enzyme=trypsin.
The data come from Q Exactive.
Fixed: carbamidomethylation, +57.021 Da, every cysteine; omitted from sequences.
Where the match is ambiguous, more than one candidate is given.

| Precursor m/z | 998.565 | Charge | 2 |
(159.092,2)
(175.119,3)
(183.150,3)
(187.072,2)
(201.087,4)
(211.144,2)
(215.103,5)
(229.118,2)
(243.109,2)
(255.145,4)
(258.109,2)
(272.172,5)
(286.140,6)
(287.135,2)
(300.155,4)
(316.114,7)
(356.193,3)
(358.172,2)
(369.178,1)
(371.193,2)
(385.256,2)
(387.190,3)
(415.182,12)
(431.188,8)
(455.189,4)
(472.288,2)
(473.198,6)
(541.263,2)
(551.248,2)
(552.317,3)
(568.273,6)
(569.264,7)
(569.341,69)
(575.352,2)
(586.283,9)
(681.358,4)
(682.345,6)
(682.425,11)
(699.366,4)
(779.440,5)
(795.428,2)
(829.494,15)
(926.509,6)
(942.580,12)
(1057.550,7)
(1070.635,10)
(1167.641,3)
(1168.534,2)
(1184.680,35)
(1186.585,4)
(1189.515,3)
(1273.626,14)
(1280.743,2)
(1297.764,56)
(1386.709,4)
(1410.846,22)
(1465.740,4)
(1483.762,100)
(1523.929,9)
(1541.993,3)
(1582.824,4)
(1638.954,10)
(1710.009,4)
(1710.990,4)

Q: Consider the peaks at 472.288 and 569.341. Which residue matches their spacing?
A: Spacing 97.053 -> proline (P), residue mass 97.053.

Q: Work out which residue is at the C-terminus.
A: Arginine [R].

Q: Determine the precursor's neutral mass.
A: Neutral mass: 1995.115 Da; formula: (m/z − 1.00728) × 2.

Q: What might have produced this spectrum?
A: NTAADLIINQLFIPSLPR
Confidence: 99%

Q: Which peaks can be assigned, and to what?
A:
y1	175.119
IP-CO internal	183.150
AD internal	187.072
IP internal	211.144
DL internal	229.118
NQ internal	243.109
y2-NH3	255.145
AAD internal	258.109
y2	272.172
b3	287.135
ADL internal	300.155
INQ internal	356.193
b4	358.172
AADL internal	371.193
y3	385.256
b5-H2O	455.189
y4	472.288
b5	473.198
y5-NH3	552.317
b6-H2O	568.273
y5	569.341
b6	586.283
b7-H2O	681.358
b7-NH3	682.345
y6	682.425
b7	699.366
b8-NH3	795.428
y7	829.494
y8	942.580
y9	1070.635
b11	1167.641
y10	1184.680
y11-NH3	1280.743
y11	1297.764
y12	1410.846
y13	1523.929
y14	1638.954
y15	1710.009
Likely also present: VDAEVPLSEMFGFSTVLR (2+), giving b2 215.103, b3 286.140, b4 415.182, y5 575.352, y7 779.440, y8 926.509, y9 1057.550, y10 1186.585, y11 1273.626, y12 1386.709, y13 1483.762, y14 1582.824